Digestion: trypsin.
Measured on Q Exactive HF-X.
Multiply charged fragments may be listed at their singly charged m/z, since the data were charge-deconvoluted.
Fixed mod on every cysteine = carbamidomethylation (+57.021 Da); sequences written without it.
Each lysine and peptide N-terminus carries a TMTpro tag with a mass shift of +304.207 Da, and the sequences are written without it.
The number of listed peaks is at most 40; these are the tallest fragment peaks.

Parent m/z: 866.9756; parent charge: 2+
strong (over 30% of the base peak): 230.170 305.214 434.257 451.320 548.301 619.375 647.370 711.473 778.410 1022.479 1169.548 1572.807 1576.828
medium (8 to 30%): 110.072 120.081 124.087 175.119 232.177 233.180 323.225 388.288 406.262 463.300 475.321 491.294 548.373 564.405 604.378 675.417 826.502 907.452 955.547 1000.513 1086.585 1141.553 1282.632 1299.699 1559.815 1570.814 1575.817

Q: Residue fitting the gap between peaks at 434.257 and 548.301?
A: A residue mass of 114.043, that of asparagine (N), matches the observed gap of 114.044.

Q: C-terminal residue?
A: Lysine, i.e. K.

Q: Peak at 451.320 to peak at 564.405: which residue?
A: The spacing of 113.085 matches leucine or isoleucine (L/I), whose residue mass is 113.084.

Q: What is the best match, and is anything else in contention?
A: ENVMEDFLK
Estimated probability: 0.99

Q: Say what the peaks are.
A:
- 120.081: Imm-F
- 305.214: cleaved tag
- 406.262: a1
- 434.257: b1
- 451.320: y1
- 548.301: b2
- 564.405: y2
- 619.375: a3
- 647.370: b3
- 711.473: y3
- 778.410: b4
- 826.502: y4
- 907.452: b5
- 955.547: y5
- 1022.479: b6
- 1086.585: y6
- 1141.553: a7
- 1169.548: b7
- 1282.632: b8
- 1299.699: y8

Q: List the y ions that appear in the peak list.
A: y1, y2, y3, y4, y5, y6 and y8.

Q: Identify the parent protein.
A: 6-phosphofructo-2-kinase/fructose-2,6-bisphosphatase 2 (PFKFB2, O60825), residues 184 to 192.

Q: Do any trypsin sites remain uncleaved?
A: It has none.